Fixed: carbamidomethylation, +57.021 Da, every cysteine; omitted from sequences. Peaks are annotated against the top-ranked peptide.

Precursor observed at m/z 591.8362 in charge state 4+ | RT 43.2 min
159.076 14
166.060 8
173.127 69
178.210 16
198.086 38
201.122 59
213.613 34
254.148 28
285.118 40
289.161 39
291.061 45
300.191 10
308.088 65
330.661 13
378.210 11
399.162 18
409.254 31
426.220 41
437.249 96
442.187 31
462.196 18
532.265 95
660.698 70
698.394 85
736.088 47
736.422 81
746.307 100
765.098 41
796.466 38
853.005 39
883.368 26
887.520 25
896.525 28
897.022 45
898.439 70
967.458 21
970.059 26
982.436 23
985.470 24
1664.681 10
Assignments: y3+ +GGR at 289.161, y4+ +H at 426.220, y4++ at 213.613, y6++ +SF at 330.661, y19+++ at 660.698, y20+++ +I at 698.394, y21+++ +L at 736.088, y22+++ +S at 765.098, b2+ +AS at 159.076, b16++ at 796.466, b17++ +L at 853.005, b18++ +S at 896.525, b19++ +F at 970.059, b3-H2O+ at 254.148, b18-H2O++ at 887.520, y21+++ M+1 at 736.422, b18++ M+1 at 897.022
Likeliest peptide: ASLIVATRVPDRVAAALSFHGGR (90%)
PTMs: none
Molecular formula: C104H174N34O29
Intensity explained: 43%
Cleavages seen: 9 of 22
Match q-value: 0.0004
Organism: Mycolicibacterium smegmatis

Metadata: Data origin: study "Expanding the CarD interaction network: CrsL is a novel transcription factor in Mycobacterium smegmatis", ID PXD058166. The specimen is from Mycolicibacterium smegmatis. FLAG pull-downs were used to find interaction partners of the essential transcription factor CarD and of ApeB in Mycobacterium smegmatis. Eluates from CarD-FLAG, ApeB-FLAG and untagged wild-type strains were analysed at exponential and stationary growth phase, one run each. Sample details: material: cells; genotype: CarD-FLAG; treatment: anhydrotetracycline induction; dose: 1 ng/mL anhydrotetracycline; time: stationary phase (24 h); medium: Middlebrook 7H9 with 0.2% glycerol and 0.05% Tween 80; extract: anti-FLAG immunoprecipitation eluate. The enzyme used for digestion was trypsin. Spectra were recorded on Orbitrap Fusion Lumos using HCD fragmentation.